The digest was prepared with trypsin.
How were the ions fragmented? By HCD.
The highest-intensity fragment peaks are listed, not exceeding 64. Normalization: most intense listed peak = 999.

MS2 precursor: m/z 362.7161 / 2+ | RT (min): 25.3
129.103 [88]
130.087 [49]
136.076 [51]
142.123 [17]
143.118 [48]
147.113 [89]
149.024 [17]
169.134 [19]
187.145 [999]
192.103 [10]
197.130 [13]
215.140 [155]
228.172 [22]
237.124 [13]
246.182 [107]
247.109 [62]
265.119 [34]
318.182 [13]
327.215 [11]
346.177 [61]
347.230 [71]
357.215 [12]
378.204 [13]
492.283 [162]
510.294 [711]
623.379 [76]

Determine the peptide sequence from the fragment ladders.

The precursor at m/z 362.7161 with charge 2+ has a neutral mass of 723.418 Da.

From a start of water plus a proton (19.018), the y ions read from the C-terminal end:
y1 147.113: +128.095 = K
y2 246.182: +99.069 = V
y3 347.230: +101.048 = T
y4 510.294: +163.064 = Y
y5 623.379: +113.085 = L/I
From the last y ion to the intact peptide (MH+): 101.05 = T

b series, N-terminal residue first, counted from a proton (1.007):
b2 215.140: +214.133 = tentatively L/I + T, order unknown
b3 378.204: +163.064 = Y
Interval from the last b ion to the full peptide (MH+ less H2O): 328.21 = a gap, not read here

Peptide matched to the spectrum: TLYTVK, computed mass 723.417 Da. The steps do not tell L from I, so the letters chosen there are not shown by the ladders.

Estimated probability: 99%
What each peak is: 129.103 is y1-H2O | 130.087 is y1-NH3 | 136.076 is imm. Y | 147.113 is y1 | 187.145 is a2 | 197.130 is b2-H2O | 215.140 is b2 | 228.172 is y2-H2O | 237.124 is YT-CO internal | 246.182 is y2 | 247.109 is YT-H2O internal | 265.119 is YT internal | 347.230 is y3 | 378.204 is b3 | 492.283 is y4-H2O | 510.294 is y4 | 623.379 is y5